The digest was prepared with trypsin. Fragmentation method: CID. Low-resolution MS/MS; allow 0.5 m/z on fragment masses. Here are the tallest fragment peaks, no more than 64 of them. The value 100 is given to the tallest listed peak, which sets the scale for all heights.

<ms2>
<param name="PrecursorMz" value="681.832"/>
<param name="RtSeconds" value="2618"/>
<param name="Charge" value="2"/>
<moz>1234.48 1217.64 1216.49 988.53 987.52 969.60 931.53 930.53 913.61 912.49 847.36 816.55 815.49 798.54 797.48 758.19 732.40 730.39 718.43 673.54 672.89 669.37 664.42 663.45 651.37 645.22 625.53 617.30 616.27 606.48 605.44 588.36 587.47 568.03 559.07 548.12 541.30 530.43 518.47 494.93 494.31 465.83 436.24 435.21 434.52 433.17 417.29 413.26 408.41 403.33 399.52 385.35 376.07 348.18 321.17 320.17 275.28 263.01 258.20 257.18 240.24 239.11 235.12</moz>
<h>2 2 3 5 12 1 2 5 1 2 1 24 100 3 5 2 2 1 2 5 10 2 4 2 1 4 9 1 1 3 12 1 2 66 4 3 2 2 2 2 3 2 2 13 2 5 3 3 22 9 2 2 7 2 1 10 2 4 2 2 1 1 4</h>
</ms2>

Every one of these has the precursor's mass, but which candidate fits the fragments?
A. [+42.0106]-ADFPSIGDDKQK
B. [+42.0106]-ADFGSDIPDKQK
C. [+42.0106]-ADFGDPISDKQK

C, which is [+42.0106]-ADFGDPISDKQK. Counting the matched b and y ions gives 11 for A, 12 for B and 19 for C.

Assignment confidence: 0.99
Assignments: {"y2 +QK": 275.28, "y3 +K": 403.33, "y4 +D": 518.47, "y5 +S": 605.44, "y7 +PI": 815.49, "y7^2+": 408.41, "y8 +D": 930.53, "y9 +G": 987.52, "y9^2+": 494.31, "y10^2+ +F": 568.03, "y11^2+ +D": 625.53, "b3 +[+42.0106]-ADF": 376.07, "b4 +G": 433.17, "b5 +D": 548.12, "b6 +P": 645.22, "b11": 1216.49, "y3-H2O": 385.35, "y7-H2O": 797.48, "a3": 348.18, "precursor-H2O^2+": 672.89, "y5 13C": 606.48, "y7 13C": 816.55, "y8 13C": 931.53, "y9 13C": 988.53, "b11 13C": 1217.64}